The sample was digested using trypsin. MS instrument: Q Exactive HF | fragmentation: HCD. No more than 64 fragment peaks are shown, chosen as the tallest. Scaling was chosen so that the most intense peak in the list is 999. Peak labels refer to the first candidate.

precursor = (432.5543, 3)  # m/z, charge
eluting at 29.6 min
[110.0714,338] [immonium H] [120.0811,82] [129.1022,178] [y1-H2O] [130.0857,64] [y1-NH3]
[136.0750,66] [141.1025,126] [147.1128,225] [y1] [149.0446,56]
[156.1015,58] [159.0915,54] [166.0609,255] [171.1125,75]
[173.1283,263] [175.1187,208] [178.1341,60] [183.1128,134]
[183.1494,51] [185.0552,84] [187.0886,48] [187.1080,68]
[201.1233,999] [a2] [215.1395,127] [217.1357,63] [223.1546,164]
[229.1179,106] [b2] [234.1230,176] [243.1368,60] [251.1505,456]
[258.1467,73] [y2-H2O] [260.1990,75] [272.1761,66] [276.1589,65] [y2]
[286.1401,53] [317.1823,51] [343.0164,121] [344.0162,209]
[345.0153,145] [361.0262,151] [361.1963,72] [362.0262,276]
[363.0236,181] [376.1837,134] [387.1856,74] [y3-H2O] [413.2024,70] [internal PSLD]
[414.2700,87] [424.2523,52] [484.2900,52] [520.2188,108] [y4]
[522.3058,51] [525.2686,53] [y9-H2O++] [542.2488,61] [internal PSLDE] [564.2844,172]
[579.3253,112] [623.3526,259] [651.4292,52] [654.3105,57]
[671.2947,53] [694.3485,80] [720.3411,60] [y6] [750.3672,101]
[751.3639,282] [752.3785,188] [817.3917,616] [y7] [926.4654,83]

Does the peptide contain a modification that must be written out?
Nope.

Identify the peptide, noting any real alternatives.
DLLHPSLDEEK
Confidence: 0.99
Other candidates: none in contention

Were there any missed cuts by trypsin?
Missed cleavages: none.